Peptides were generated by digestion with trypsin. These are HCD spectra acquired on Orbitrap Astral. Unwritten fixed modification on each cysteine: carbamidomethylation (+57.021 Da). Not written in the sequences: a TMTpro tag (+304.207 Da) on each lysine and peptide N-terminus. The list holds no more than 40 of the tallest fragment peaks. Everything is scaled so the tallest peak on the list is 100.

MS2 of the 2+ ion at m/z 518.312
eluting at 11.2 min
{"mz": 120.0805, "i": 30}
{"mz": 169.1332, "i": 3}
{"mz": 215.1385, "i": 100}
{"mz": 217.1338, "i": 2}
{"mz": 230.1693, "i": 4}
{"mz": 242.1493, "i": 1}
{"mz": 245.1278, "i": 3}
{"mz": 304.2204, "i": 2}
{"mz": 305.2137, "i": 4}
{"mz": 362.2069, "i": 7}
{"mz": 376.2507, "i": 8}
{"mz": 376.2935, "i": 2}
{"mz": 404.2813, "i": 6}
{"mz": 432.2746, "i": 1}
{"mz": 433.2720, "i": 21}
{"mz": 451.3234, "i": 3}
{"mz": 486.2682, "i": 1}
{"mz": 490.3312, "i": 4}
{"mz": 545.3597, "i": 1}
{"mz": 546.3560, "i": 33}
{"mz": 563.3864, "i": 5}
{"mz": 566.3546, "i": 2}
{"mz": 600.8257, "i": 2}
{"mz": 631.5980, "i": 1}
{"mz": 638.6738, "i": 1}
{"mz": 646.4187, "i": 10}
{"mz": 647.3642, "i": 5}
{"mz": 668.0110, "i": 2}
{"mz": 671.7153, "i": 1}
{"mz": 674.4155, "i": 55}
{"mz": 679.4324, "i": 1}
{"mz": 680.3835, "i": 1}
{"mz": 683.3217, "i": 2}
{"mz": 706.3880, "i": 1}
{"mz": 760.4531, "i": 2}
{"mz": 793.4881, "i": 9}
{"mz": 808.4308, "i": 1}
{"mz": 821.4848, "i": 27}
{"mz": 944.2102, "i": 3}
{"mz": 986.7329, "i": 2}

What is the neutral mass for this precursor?
1034.609 Da, the result of (m/z minus 1.00728) times 2.

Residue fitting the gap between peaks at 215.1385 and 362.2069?
The distance between the peaks is 147.0684, which fits the residue mass of phenylalanine (F), 147.0684.

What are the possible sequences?
AGLQFPV - 95%

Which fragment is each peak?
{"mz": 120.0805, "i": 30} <Imm-F>
{"mz": 169.1332, "i": 3} <unknown>
{"mz": 215.1385, "i": 100} <y2>
{"mz": 217.1338, "i": 2} <internal-FP-CO>
{"mz": 230.1693, "i": 4} <unknown>
{"mz": 242.1493, "i": 1} <internal-LQ>
{"mz": 245.1278, "i": 3} <internal-FP>
{"mz": 304.2204, "i": 2} <unknown>
{"mz": 305.2137, "i": 4} <tag ion>
{"mz": 362.2069, "i": 7} <y3>
{"mz": 376.2507, "i": 8} <b1>
{"mz": 376.2935, "i": 2} <unknown>
{"mz": 404.2813, "i": 6} <unknown>
{"mz": 432.2746, "i": 1} <unknown>
{"mz": 433.2720, "i": 21} <b2>
{"mz": 451.3234, "i": 3} <unknown>
{"mz": 486.2682, "i": 1} <internal-LQFP>
{"mz": 490.3312, "i": 4} <unknown>
{"mz": 545.3597, "i": 1} <unknown>
{"mz": 546.3560, "i": 33} <b3>
{"mz": 563.3864, "i": 5} <unknown>
{"mz": 566.3546, "i": 2} <unknown>
{"mz": 600.8257, "i": 2} <unknown>
{"mz": 631.5980, "i": 1} <unknown>
{"mz": 638.6738, "i": 1} <unknown>
{"mz": 646.4187, "i": 10} <a4>
{"mz": 647.3642, "i": 5} <unknown>
{"mz": 668.0110, "i": 2} <unknown>
{"mz": 671.7153, "i": 1} <unknown>
{"mz": 674.4155, "i": 55} <b4>
{"mz": 679.4324, "i": 1} <unknown>
{"mz": 680.3835, "i": 1} <unknown>
{"mz": 683.3217, "i": 2} <unknown>
{"mz": 706.3880, "i": 1} <unknown>
{"mz": 760.4531, "i": 2} <unknown>
{"mz": 793.4881, "i": 9} <a5>
{"mz": 808.4308, "i": 1} <unknown>
{"mz": 821.4848, "i": 27} <b5>
{"mz": 944.2102, "i": 3} <unknown>
{"mz": 986.7329, "i": 2} <unknown>

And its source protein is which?
Histone H2A type 1-A (H2AC1, Q96QV6), residues 22 to 28; number of other genes with the same peptide: 14.

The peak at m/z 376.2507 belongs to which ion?
What appears at m/z 376.2507 is b1, namely the first residue (A), charge 1+.